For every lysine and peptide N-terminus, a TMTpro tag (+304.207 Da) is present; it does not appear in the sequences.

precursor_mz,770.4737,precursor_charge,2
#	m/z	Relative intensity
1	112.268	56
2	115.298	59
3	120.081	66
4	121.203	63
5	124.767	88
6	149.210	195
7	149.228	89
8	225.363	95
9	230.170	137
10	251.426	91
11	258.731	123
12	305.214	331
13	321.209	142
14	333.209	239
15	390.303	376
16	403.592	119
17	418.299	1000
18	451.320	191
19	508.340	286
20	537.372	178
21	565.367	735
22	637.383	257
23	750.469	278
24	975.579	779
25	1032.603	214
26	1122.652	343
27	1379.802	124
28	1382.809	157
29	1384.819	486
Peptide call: LFPQLEGK
Conf.: firm, 99%
PTMs: only the fixed ones
Molecular formula: C60[13C]14H120N12[15N]4O18
Calculated monoisotopic mass: 1538.9318 Da
Error: +0.7 ppm
Source protein: All-trans-retinol 13,14-reductase (Retsat, Q64FW2)
Taxon: Mus musculus
Fragment annotation: 120.081 is F immonium; 305.214 is whole tag; 390.303 is a1; 418.299 is b1; 451.320 is y1; 508.340 is y2; 537.372 is a2; 565.367 is b2; 637.383 is y3; 750.469 is y4; 975.579 is y6; 1032.603 is b6; 1122.652 is y7

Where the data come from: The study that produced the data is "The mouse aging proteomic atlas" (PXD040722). The biological material was derived from Mus musculus. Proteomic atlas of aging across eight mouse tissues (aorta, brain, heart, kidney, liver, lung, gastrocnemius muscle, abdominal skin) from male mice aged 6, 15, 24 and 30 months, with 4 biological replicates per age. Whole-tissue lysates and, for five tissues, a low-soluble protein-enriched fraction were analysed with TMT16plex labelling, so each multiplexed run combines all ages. Sample conditions: strain: C57BL/6J; genotype: wild type; mixed in run: ages 6, 15, 24 and 30 months. The protease here was trypsin. For these measurements the instrument was Orbitrap Fusion Lumos.